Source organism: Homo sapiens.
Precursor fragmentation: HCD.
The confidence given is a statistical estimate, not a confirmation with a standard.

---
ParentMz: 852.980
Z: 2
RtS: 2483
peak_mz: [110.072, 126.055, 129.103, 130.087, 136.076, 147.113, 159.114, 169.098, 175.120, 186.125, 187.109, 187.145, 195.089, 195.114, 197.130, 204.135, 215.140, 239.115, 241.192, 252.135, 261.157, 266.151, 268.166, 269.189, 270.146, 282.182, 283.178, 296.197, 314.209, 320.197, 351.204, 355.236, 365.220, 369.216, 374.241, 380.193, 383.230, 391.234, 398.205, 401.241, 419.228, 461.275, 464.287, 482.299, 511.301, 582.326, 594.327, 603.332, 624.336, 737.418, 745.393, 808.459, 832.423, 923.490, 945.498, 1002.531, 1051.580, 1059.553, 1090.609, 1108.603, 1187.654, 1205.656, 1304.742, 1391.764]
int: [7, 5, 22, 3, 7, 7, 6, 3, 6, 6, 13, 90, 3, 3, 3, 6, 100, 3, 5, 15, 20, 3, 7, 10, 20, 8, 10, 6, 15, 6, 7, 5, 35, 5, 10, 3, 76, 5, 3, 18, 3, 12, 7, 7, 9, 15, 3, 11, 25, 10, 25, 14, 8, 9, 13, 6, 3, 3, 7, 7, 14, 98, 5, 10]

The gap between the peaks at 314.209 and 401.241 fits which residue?
Here the gap is 87.032, a match for serine (S) with its residue mass of 87.032.

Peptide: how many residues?
The peptide is 17 residues long.

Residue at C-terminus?
The residue is lysine (K).

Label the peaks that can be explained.
147.113 → y1+ +K
204.135 → y2+ +G
261.157 → y3+ +G
374.241 → y4+ +L
461.275 → y5+ +S
624.336 → y6+ +Y
737.418 → y7+ +I
808.459 → y8+ +A
923.490 → y9+ +D
1051.580 → y10+ +K
1108.603 → y11+ +G
1205.656 → y12+ +P
603.332 → y12++
1391.764 → y14+ +SV
215.140 → b2+ +TL
314.209 → b3+ +V
401.241 → b4+ +S
129.103 → y1-H2O+
130.087 → y1-NH3+
186.125 → y2-H2O+
187.109 → y2-NH3+
1187.654 → y12-H2O+
594.327 → y12-H2O++
197.130 → b2-H2O+
296.197 → b3-H2O+
383.230 → b4-H2O+
482.299 → b5-H2O+
187.145 → a2+
283.178 → internal PGK
398.205 → internal PGKD
582.326 → internal PGKDAI
136.076 → imm Y

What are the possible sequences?
TLVSVPGKDAIYSLGGK (0.99)

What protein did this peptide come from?
Kelch repeat and BTB domain-containing protein 4 (KBTBD4, Q9NVX7), residues 338 to 354.

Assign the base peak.
The peak at m/z 215.140 is b2+: the first 2 residues (TL), charge 1+.

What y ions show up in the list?
y1, y2, y3, y4, y5, y6, y7, y8, y9, y10, y11, y12 and y14.